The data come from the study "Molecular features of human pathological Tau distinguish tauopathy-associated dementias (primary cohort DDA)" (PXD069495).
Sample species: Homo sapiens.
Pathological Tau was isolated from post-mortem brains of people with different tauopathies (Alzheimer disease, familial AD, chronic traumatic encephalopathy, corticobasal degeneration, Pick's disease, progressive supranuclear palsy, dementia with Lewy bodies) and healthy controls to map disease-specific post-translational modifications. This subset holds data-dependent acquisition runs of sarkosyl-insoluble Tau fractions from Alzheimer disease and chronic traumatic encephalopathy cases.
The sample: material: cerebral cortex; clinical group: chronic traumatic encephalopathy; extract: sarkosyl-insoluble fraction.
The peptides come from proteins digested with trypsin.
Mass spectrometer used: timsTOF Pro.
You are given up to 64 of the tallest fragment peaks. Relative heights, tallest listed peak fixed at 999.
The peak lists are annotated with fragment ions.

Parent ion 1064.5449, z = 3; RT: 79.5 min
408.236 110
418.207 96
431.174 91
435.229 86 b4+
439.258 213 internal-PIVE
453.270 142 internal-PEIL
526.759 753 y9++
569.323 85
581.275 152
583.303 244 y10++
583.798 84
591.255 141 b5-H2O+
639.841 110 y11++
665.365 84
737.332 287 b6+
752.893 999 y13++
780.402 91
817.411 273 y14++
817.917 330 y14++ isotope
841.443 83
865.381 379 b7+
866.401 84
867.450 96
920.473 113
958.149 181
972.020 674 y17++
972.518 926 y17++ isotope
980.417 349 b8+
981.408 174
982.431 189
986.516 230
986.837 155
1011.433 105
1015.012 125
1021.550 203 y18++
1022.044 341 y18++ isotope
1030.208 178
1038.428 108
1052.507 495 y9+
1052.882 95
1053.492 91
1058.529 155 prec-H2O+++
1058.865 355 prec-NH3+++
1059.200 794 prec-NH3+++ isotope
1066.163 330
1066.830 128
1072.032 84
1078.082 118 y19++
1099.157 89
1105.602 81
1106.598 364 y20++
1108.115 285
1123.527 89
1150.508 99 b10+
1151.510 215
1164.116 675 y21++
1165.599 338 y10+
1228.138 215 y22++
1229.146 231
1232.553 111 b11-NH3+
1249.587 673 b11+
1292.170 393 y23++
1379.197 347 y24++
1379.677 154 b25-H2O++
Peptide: YASIC(+71.04)QQN(+0.98)GIVPIVEPEILPDGDHDLKR, good, 90%
Modifications: propionamide on C5 and deamidation on N8; Chemical formula: C140H223N37O46S; Calculated monoisotopic mass: 3190.5969 Da; Error: +5.0 ppm; Cleavages seen: 13 of 27; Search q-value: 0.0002; Observed mass: 3190.613 Da